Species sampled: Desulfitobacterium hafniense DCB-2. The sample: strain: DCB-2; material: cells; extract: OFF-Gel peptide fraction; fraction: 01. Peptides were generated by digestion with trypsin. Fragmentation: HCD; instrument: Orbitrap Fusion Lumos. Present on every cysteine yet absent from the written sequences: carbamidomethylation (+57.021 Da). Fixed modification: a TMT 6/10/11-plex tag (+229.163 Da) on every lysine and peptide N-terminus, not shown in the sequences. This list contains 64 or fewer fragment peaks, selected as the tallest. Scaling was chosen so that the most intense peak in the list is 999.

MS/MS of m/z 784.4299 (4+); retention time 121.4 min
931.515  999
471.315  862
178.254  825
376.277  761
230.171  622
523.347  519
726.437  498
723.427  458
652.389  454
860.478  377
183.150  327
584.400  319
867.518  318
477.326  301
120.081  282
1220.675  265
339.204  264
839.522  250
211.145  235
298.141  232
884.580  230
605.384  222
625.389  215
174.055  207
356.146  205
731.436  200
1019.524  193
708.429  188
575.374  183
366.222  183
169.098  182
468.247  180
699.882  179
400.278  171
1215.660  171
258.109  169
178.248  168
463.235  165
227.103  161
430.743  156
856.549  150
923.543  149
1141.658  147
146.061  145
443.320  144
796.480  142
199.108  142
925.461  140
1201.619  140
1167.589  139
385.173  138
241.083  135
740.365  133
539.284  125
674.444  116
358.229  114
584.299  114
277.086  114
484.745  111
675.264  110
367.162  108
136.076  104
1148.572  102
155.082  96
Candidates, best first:
#1 QILM(ox)EAPLQEAFVQAPAESLAEFK (confident, 99%)
Calculated mass: 3133.6775 Da
Precursor error: +4.1 ppm
Bonds covered: 13 of 23
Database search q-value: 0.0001
Neutral mass: 3133.690 Da
Fragment annotation:
931.515  999 <b6>
471.315  862 <b2>
178.254  825 <?>
376.277  761 <y1>
230.171  622 <intact tag>
523.347  519 <y2>
726.437  498 <?>
723.427  458 <y4>
652.389  454 <y3>
860.478  377 <b5>
183.150  327 <?>
584.400  319 <b3>
867.518  318 <b6-CH4SO>
477.326  301 <?>
120.081  282 <immonium F>
1220.675  265 <y9>
339.204  264 <internal PLQ>
839.522  250 <?>
211.145  235 <?>
298.141  232 <internal EAP>
884.580  230 <?>
605.384  222 <?>
625.389  215 <?>
174.055  207 <?>
356.146  205 <?>
731.436  200 <b4>
1019.524  193 <?>
708.429  188 <?>
575.374  183 <?>
366.222  183 <?>
169.098  182 <?>
468.247  180 <internal PLQE>
699.882  179 <?>
400.278  171 <?>
1215.660  171 <?>
258.109  169 <?>
178.248  168 <?>
463.235  165 <?>
227.103  161 <?>
430.743  156 <?>
856.549  150 <?>
923.543  149 <y6>
1141.658  147 <b8>
146.061  145 <?>
443.320  144 <a2>
796.480  142 <b5-CH4SO>
199.108  142 <?>
925.461  140 <?>
1201.619  140 <?>
1167.589  139 <?>
385.173  138 <internal PAES>
241.083  135 <?>
740.365  133 <?>
539.284  125 <internal PLQEA>
674.444  116 <?>
358.229  114 <b1>
584.299  114 <?>
277.086  114 <?>
484.745  111 <?>
675.264  110 <?>
367.162  108 <?>
136.076  104 <?>
1148.572  102 <?>
155.082  96 <?>